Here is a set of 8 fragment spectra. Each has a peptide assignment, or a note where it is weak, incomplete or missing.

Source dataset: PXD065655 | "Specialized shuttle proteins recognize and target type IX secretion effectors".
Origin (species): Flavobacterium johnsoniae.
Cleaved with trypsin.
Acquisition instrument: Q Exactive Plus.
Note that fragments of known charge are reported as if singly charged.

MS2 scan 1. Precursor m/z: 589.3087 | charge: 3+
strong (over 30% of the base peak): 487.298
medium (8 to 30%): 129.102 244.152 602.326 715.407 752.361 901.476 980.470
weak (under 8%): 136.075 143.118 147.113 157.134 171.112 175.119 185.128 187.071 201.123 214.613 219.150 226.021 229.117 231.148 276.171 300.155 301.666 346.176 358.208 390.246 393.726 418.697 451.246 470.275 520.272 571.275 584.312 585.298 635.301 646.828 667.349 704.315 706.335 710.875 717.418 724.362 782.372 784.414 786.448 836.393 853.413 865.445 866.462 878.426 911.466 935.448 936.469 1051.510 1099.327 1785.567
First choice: [+27.9949]-GIFKDYIDALDPSKR (likely, 80%)
Measured neutral mass: 1764.904 Da
What each peak is:
| m/z | ion |
|---|---|
| 136.075 | Imm-Y |
| 157.134 | int AL-CO |
| 171.112 | a2 |
| 175.119 | y1 |
| 185.128 | int AL |
| 187.071 | int DA |
| 201.123 | int ID-CO |
| 229.117 | int ID |
| 244.152 | y4^2 |
| 276.171 | int FK |
| 300.155 | int IDA |
| 301.666 | y5^2 |
| 346.176 | b3 |
| 358.208 | y6^2 |
| 390.246 | y3 |
| 393.726 | y7^2 |
| 451.246 | y8^2 |
| 470.275 | y4-NH3 |
| 487.298 | y4 |
| 584.312 | y5-H2O |
| 585.298 | y5-NH3 |
| 602.326 | y5 |
| 646.828 | y11^2 |
| 710.875 | y12^2 |
| 715.407 | y6 |
| 724.362 | a6 |
| 752.361 | b6 |
| 784.414 | y13^2 |
| 786.448 | y7 |
| 865.445 | b7 |
| 901.476 | y8 |
| 980.470 | b8 |
| 1051.510 | b9 |

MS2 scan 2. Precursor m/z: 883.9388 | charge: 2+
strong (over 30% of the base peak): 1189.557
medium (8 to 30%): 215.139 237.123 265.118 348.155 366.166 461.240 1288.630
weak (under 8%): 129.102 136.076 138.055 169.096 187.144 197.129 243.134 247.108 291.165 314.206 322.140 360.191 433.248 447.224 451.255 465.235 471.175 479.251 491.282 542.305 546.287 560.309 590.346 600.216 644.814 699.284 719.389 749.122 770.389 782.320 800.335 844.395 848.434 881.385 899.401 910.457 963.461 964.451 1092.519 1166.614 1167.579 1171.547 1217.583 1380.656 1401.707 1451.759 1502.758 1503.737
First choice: unidentified
Measured neutral mass: 1765.863 Da

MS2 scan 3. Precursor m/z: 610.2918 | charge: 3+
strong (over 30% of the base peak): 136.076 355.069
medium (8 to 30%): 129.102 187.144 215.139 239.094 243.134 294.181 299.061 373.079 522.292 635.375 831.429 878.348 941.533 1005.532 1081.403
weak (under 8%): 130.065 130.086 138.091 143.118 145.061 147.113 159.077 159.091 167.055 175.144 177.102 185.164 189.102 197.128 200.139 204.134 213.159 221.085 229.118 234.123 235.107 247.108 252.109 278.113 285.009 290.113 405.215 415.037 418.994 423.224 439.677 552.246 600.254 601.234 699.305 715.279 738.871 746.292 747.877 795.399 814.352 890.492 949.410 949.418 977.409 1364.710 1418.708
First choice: DGYESDKND[+57.0215]IIVEFK (long shot, 25%) / DGYESD[+57.0215]KNDIIVEFK (long shot, 20%) / [+57.0215]-DGYESDKNDIIVEFK (long shot, 15%) / D[+57.0215]GYESDKNDIIVEFK (long shot, 10%)
The doubt is over which residue is modified.
Measured neutral mass: 1827.854 Da
What each peak is for the leading candidate:
| m/z | ion |
|---|---|
| 129.102 | y1-H2O |
| 130.086 | y1-NH3 |
| 136.076 | Imm-Y |
| 145.061 | a2 |
| 147.113 | y1 |
| 294.181 | y2 |
| 405.215 | y3-H2O |
| 423.224 | y3 |
| 522.292 | y4 |
| 635.375 | y5 |
| 738.871 | y12-NH3^2 |
| 1081.403 | b9 |
| 1364.710 | y11 |

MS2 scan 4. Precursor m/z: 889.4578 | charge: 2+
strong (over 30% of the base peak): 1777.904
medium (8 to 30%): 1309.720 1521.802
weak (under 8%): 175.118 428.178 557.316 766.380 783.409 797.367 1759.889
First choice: [+27.9949]-VEPDSQIVVPERPER (toss-up, 40%)
Measured neutral mass: 1776.901 Da
What each peak is:
| m/z | ion |
|---|---|
| 175.118 | y1 |
| 428.178 | int PDSQ |
| 557.316 | y4 |
| 766.380 | y6-NH3 |
| 783.409 | y6 |
| 797.367 | b7 |
| 1309.720 | y11 |
| 1521.802 | y13 |
| 1777.904 | precursor |

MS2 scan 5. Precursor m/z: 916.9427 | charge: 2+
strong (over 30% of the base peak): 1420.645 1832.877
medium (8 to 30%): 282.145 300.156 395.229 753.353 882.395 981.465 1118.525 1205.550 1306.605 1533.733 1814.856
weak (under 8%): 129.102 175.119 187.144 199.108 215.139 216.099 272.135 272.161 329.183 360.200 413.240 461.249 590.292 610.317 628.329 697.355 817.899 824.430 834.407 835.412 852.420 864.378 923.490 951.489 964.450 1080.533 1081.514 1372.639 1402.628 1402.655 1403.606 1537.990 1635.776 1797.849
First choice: [+27.9949]-GITINTSHVEYETANR (very likely, 85%)
Error: +0.4 ppm | Matched intensity: 89% | Organism: Flavobacterium johnsoniae | Measured neutral mass: 1831.871 Da
What each peak is:
| m/z | ion |
|---|---|
| 175.119 | y1 |
| 187.144 | int IT-CO |
| 199.108 | b2 |
| 215.139 | int IT |
| 216.099 | int NT |
| 272.135 | y2-NH3 |
| 272.161 | a3 |
| 282.145 | b3-H2O |
| 300.156 | b3 |
| 329.183 | int TIN |
| 360.200 | y3 |
| 395.229 | b4-H2O |
| 413.240 | b4 |
| 461.249 | y4 |
| 590.292 | y5 |
| 610.317 | b6-H2O |
| 628.329 | b6 |
| 697.355 | b7-H2O |
| 753.353 | y6 |
| 817.899 | y14^2 |
| 824.430 | a8 |
| 834.407 | b8-H2O |
| 852.420 | b8 |
| 864.378 | y7-H2O |
| 882.395 | y7 |
| 923.490 | a9 |
| 951.489 | b9 |
| 981.465 | y8 |
| 1080.533 | b10 |
| 1118.525 | y9 |
| 1205.550 | y10 |
| 1306.605 | y11 |
| 1372.639 | b12 |
| 1402.628 | y12-H2O |
| 1420.645 | y12 |
| 1533.733 | y13 |
| 1832.877 | precursor |

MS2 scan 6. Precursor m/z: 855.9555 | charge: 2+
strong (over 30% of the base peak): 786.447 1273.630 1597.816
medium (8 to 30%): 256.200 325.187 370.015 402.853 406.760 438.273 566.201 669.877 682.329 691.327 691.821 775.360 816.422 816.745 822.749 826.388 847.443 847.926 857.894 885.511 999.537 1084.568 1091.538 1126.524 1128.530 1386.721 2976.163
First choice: LPNID[+57.0215]TDVPSNLSIR (long shot, 30%) / LPNIDTD[+57.0215]VPSNLSIR (long shot, 10%)
The doubt is over which residue is modified.
Measured neutral mass: 1709.896 Da
What each peak is for the leading candidate:
| m/z | ion |
|---|---|
| 325.187 | b3 |
| 438.273 | b4 |
| 786.447 | y7 |
| 826.388 | b7 |
| 847.443 | precursor-NH3^2 |
| 885.511 | y8 |
| 1084.568 | y10-NH3 |
| 1091.538 | b10-H2O |
| 1273.630 | y11 |
| 1386.721 | y12 |
| 1597.816 | y14 |

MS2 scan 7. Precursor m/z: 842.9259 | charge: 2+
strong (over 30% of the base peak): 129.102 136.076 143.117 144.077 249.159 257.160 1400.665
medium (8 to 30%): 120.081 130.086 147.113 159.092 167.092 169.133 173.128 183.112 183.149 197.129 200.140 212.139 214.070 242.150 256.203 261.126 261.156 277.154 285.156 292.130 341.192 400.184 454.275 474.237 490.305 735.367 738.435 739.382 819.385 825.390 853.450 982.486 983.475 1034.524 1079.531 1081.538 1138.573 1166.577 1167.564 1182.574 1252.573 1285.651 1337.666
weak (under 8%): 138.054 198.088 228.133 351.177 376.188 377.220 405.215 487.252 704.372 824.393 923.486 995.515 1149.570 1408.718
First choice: none found
Measured neutral mass: 1683.837 Da

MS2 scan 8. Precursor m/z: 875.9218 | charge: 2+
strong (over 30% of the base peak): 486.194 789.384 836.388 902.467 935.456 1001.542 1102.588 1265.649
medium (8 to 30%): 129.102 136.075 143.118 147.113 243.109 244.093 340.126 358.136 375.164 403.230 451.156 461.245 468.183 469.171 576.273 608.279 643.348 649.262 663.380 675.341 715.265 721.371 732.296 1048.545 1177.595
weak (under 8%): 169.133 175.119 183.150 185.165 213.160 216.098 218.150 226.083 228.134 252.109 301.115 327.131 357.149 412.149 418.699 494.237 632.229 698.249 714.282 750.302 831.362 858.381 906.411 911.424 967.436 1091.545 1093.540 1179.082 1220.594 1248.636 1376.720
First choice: [+27.9949]-NTNQYTVLNVDQASR (likely, 70%) / NT[+27.9949]NQYTVLNVDQASR (long shot, 15%)
The doubt is over which residue is modified.
Measured neutral mass: 1749.829 Da
What each peak is for the leading candidate:
| m/z | ion |
|---|---|
| 136.075 | Imm-Y |
| 175.119 | y1 |
| 185.165 | int VL-CO |
| 213.160 | int VL |
| 216.098 | a2 |
| 226.083 | b2-H2O |
| 228.134 | int LN |
| 243.109 | int NQ |
| 244.093 | b2 |
| 340.126 | b3-H2O |
| 358.136 | b3 |
| 461.245 | y4 |
| 468.183 | b4-H2O |
| 469.171 | b4-NH3 |
| 486.194 | b4 |
| 576.273 | y5 |
| 632.229 | b5-NH3 |
| 649.262 | b5 |
| 675.341 | y6 |
| 732.296 | b6-H2O |
| 750.302 | b6 |
| 789.384 | y7 |
| 831.362 | b7-H2O |
| 902.467 | y8 |
| 1001.542 | y9 |
| 1102.588 | y10 |
| 1265.649 | y11 |